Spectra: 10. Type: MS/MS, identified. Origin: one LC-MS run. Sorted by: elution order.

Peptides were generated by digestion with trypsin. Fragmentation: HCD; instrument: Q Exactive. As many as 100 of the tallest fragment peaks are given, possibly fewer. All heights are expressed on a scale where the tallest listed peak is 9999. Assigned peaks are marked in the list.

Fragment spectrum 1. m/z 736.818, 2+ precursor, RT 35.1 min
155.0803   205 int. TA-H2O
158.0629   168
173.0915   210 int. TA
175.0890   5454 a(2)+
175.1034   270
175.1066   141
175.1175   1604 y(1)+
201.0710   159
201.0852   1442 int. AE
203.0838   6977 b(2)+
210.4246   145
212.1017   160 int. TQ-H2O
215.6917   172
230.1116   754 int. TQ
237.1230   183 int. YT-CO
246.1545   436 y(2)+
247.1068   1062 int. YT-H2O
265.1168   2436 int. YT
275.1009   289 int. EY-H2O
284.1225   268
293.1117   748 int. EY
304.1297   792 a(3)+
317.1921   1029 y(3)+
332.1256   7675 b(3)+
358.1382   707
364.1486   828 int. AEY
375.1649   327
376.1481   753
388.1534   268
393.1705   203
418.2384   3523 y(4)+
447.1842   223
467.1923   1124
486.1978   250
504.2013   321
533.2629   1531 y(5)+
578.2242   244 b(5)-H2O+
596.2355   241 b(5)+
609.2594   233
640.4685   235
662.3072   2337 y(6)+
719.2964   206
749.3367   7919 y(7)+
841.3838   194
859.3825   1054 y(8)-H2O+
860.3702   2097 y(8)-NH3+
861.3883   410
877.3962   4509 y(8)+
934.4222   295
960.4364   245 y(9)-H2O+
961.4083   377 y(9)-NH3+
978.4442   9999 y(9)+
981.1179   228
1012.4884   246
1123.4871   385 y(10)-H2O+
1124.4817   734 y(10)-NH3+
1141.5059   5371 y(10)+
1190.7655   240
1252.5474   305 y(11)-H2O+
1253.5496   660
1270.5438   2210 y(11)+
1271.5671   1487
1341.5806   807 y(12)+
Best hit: MAEYTQSEDTAAR
Reliability: 0.99
Chemical formula: C59H93N17O25S; Share of listed intensity explained: 88%

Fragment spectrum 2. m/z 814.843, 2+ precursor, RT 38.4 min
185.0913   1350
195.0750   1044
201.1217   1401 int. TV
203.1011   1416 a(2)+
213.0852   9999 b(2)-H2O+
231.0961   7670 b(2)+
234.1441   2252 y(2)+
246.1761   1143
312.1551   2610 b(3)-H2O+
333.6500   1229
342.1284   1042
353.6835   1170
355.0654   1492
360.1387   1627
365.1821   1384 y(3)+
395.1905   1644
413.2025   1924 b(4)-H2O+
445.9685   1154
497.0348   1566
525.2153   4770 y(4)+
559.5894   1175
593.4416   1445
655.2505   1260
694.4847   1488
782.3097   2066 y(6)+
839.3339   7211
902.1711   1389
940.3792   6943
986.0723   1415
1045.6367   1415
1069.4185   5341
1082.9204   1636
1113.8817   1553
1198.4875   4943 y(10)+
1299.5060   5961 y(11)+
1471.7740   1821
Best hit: ETVTAETDQEC(+57.02)MSK
Reliability: 0.95
Chemical formula: C63H105N17O29S2; Share of listed intensity explained: 49%

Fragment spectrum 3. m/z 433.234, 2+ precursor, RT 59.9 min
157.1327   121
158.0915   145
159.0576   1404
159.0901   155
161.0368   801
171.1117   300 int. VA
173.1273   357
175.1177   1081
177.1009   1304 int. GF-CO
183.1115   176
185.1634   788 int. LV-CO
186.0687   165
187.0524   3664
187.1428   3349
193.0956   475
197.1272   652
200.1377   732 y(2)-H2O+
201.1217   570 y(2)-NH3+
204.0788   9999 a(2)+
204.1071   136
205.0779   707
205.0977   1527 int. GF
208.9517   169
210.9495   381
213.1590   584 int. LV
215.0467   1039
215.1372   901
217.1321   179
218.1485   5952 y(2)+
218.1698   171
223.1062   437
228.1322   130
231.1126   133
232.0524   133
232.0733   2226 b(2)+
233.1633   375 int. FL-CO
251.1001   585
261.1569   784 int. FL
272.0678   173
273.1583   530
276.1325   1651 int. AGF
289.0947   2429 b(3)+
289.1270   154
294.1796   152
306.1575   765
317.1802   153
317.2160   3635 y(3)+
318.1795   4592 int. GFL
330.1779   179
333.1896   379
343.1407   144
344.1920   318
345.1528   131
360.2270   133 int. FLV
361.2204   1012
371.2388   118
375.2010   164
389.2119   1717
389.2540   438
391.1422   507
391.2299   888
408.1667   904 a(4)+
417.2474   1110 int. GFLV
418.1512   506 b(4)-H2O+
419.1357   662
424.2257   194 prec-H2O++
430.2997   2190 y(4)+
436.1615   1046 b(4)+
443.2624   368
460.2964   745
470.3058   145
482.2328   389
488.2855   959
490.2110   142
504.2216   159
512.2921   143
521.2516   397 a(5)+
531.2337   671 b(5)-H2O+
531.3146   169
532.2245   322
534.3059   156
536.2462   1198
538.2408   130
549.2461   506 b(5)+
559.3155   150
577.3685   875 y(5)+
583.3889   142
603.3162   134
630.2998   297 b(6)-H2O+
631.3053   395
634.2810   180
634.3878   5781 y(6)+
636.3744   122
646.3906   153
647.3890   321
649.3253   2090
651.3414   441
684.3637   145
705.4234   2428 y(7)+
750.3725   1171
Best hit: C(+57.02)AGFLVAK
Reliability: 0.99
Chemical formula: C39H64N10O10S; Share of listed intensity explained: 60%

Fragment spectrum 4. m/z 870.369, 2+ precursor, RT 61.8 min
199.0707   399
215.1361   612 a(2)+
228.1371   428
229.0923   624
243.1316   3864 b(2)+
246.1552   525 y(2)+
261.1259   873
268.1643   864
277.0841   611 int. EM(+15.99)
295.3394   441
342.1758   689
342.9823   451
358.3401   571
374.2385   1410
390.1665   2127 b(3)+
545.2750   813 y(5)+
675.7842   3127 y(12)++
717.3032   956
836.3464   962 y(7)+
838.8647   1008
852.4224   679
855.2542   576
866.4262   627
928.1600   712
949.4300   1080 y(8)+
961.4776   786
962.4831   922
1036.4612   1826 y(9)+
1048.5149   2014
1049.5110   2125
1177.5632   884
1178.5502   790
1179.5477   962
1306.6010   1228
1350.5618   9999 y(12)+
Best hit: IEM(+15.99)PGC(+57.02)SLC(+57.02)MGNQAR
Reliability: 0.99
Chemical formula: C67H114N22O24S4; Share of listed intensity explained: 55%

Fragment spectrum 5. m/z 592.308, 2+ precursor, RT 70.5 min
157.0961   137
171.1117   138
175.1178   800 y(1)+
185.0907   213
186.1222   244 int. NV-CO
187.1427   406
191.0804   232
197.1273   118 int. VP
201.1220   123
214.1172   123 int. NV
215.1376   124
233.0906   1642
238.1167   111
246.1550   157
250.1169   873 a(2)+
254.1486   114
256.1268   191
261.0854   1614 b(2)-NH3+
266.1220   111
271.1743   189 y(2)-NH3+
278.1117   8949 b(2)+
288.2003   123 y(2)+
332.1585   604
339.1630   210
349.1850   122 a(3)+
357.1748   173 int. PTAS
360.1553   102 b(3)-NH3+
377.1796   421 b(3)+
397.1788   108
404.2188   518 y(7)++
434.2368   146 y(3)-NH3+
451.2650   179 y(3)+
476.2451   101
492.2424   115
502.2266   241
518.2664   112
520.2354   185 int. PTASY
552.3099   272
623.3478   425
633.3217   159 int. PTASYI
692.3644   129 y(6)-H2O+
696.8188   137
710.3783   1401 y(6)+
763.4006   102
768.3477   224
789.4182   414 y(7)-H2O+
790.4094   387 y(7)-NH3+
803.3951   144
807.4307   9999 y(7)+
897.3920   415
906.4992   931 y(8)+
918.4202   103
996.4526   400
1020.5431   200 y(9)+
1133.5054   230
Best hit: YNVPTASYIR
Reliability: 0.99
Chemical formula: C54H82N14O16; Share of listed intensity explained: 79%

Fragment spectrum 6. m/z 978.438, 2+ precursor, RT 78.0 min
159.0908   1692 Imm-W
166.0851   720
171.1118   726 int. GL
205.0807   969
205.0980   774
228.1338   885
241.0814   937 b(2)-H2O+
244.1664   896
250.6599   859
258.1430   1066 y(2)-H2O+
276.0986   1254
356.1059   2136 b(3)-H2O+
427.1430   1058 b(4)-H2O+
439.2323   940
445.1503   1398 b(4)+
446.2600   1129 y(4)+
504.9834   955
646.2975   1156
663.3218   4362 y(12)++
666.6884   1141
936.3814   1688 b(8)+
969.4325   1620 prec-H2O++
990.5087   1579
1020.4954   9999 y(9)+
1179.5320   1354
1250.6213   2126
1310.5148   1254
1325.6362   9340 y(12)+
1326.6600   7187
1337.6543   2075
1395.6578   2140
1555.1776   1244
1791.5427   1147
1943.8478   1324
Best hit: EEDAWPAHPQDAYGLEK
Reliability: 0.90
Chemical formula: C87H122N22O30; Share of listed intensity explained: 54%

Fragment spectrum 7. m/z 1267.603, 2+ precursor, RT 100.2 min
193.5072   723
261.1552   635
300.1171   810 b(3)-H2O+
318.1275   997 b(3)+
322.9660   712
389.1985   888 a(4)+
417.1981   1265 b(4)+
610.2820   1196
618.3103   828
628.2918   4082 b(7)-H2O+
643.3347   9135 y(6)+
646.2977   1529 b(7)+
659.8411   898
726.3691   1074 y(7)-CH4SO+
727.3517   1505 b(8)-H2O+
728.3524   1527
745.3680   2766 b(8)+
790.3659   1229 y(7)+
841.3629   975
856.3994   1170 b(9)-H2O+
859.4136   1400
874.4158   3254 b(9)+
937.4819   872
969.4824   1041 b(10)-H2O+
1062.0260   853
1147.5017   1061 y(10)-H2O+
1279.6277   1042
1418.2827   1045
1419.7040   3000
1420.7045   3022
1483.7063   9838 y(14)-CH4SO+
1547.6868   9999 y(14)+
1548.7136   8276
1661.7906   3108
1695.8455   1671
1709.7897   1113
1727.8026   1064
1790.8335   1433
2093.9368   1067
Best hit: TTDVTGAVELPEGVEM(+15.99)VM(+15.99)PGDNLK
Reliability: 0.90
Chemical formula: C106H176N26O41S2; Share of listed intensity explained: 59%

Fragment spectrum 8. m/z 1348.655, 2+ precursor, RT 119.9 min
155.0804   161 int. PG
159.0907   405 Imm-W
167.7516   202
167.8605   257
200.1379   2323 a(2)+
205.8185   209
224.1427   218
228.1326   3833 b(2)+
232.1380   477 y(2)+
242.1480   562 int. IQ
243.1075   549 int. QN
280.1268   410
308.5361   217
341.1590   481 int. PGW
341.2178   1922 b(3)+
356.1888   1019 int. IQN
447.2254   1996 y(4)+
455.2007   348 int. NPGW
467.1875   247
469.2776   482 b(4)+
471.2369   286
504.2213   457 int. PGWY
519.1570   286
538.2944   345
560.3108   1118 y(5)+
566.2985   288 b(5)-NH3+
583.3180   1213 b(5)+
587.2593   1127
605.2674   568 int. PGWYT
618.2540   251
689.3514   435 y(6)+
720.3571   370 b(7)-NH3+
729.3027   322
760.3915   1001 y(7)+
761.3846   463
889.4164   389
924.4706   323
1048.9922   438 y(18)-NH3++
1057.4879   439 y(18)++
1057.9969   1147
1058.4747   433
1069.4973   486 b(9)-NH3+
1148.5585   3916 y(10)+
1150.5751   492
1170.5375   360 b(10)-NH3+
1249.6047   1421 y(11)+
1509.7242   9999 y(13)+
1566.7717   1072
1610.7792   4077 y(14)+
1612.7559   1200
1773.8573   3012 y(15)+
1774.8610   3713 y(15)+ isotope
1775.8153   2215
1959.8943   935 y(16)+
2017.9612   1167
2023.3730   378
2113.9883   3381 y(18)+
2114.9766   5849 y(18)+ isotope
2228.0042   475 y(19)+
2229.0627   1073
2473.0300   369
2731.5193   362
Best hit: NIIQNPGWYTPYTPYQAEISQGR
Reliability: 0.99
Chemical formula: C123H178N32O37; Share of listed intensity explained: 79%

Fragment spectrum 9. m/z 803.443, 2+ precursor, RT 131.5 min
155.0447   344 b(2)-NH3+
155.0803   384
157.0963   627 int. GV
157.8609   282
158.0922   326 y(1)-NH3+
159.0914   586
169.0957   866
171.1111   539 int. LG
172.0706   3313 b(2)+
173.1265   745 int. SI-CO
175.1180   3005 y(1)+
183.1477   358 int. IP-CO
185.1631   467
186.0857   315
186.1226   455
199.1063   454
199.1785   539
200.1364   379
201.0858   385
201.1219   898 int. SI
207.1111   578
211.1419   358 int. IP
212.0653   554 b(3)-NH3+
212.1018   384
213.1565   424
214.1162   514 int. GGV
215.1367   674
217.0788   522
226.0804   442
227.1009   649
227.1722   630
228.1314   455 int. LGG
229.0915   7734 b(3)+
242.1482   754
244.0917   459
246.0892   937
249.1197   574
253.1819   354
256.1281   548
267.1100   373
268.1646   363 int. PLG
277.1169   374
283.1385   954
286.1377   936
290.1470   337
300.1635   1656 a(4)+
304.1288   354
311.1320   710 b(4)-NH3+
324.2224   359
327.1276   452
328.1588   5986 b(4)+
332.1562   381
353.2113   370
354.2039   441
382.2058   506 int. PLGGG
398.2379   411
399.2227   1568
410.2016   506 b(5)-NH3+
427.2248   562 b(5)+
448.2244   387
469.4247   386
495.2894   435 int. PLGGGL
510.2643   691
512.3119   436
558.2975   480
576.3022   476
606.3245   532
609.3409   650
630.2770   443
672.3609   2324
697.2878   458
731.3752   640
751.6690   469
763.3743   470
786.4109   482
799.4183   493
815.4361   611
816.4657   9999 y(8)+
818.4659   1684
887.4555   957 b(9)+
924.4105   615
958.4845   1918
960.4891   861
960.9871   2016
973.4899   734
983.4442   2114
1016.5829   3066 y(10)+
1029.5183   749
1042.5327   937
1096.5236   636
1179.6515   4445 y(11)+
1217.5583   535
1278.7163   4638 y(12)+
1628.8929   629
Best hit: NGGVVYSIPLGGGLFR
Reliability: 0.99
Chemical formula: C74H116N20O20; Share of listed intensity explained: 55%

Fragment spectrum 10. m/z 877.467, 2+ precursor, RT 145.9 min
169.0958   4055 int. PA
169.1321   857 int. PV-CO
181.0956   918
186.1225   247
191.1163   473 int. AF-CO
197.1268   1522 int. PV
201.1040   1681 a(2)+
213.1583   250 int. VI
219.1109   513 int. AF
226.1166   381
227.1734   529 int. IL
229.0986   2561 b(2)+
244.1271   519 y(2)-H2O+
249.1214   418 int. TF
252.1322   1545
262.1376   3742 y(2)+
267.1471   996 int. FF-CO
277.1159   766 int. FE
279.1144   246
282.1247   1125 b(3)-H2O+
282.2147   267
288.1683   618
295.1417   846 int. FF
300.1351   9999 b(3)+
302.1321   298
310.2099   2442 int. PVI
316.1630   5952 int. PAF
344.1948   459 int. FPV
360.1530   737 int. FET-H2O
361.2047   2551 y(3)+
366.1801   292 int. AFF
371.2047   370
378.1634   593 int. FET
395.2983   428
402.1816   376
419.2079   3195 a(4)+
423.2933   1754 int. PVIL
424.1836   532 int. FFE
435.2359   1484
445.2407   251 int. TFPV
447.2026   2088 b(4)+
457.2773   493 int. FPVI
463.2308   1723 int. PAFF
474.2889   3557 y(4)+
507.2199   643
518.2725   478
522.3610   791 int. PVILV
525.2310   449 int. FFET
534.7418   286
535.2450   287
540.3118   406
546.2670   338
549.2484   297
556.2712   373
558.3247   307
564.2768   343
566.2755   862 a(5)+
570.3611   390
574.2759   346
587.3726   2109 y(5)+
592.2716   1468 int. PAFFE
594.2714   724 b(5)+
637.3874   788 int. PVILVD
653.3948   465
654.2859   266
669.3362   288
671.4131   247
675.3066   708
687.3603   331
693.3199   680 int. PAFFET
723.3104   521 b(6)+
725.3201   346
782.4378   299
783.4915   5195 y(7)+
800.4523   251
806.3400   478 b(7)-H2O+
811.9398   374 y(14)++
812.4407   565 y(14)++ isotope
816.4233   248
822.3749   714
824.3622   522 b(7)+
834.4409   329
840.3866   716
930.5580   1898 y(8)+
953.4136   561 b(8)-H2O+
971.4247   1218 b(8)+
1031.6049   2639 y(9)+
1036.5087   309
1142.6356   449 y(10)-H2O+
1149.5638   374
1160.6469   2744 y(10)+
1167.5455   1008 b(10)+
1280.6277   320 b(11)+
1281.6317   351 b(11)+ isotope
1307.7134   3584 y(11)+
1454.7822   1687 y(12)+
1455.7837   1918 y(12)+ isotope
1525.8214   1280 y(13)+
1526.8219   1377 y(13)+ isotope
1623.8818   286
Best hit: MPAFFETFPVILVDK
Reliability: 0.99
Chemical formula: C86H128N16O21S; Share of listed intensity explained: 84%